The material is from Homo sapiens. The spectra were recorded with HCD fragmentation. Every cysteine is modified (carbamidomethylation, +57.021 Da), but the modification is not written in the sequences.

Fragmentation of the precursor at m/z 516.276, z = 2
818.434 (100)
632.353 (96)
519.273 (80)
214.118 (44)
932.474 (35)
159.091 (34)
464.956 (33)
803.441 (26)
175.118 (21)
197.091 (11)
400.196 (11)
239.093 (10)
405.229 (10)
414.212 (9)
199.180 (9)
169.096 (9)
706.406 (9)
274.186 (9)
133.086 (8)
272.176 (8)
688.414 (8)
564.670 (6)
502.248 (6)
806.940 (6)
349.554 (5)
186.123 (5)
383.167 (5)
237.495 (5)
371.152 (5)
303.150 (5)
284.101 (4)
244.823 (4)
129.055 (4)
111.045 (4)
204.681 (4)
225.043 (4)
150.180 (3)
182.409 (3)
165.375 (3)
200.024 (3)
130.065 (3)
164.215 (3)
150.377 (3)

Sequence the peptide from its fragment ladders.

With a charge of 2+, the precursor at m/z 516.276 amounts to 1030.537 Da as a neutral molecule.

y series, reading in from the C-terminus, initial value water plus a proton (19.018):
y1 175.118: +156.100 = R
y2 274.186: +99.068 = V
y3 405.229: +131.043 = M
y4 519.273: +114.044 = N
y5 632.353: +113.080 = L/I
y6 818.434: +186.081 = W
y7 932.474: +114.040 = N
MH+ exceeds the last y ion by 99.07, corresponding to V

b series, read from the N-terminus, starting from a proton (1.007):
b2 214.118: +213.111 = possibly G + R, or N + V (order not shown)
b3 400.196: +186.078 = W

The peptide matched here is VNWLNMVR; its mass is calculated as 1030.538 Da. These steps cannot tell L from I.

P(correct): 99%
Peaks accounted for:
imm W	159.09
y1	175.12
a2	186.12
b2-NH3	197.09
b2	214.12
y2	274.19
b3-NH3	383.17
b3	400.20
y3	405.23
internal NWL	414.21
y4-NH3	502.25
y4	519.27
y5	632.35
y6	818.43
y7	932.47